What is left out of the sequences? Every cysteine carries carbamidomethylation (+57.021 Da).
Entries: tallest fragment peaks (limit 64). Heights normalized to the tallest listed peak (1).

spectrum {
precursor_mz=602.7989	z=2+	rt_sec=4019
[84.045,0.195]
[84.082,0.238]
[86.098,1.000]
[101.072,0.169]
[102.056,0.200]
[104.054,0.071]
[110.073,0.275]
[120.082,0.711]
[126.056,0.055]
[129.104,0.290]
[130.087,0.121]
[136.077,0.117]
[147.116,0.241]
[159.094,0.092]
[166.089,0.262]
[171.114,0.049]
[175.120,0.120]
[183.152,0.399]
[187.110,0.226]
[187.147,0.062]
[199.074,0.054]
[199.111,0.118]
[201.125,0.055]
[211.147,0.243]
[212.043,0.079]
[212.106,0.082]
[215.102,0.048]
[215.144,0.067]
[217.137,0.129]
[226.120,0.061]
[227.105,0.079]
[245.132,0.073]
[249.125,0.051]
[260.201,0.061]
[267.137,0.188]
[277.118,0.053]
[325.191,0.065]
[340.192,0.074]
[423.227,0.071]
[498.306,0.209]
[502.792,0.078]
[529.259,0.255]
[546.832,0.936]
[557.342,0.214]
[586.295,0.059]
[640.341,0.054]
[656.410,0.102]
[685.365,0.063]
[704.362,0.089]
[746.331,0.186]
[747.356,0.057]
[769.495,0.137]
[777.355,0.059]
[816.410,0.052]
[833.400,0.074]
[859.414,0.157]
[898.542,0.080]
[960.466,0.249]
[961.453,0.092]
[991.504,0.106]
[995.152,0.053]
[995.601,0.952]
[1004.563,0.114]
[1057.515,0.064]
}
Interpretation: FPTICYFEK (prob. 99%)
PTMs: only the fixed ones; Theoretical neutral mass: 1203.5634 Da; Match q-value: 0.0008; From protein: Protein disulfide-isomerase A5 (PDIA5, Q14554); Position in protein: 227-235; Observed mass: 1203.583 Da; Termini: one end was not made by the enzyme
Matched peaks: y1 +K 147.116 | y3 +FE 423.227 | y4 +Y 586.295 | y5 +C 746.331 | y6 +I 859.414 | y7 +T 960.466 | y8 +P 1057.515 | y8++ 529.259 | b2 +FP 245.132 | y1-H2O 129.104 | y1-NH3 130.087 | a2 217.137 | imm E-H2O 84.045 | imm K-NH3 84.082 | imm L/I 86.098 | imm E 102.056 | imm F 120.082 | imm Y 136.077

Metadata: In terms of species, the sample is from Homo sapiens. Conditions of this sample: strain: HK-2; material: cells; treatment: sodium oxalate. Proteins were digested with trypsin. Instrument used: Q Exactive. Fragmentation used: HCD.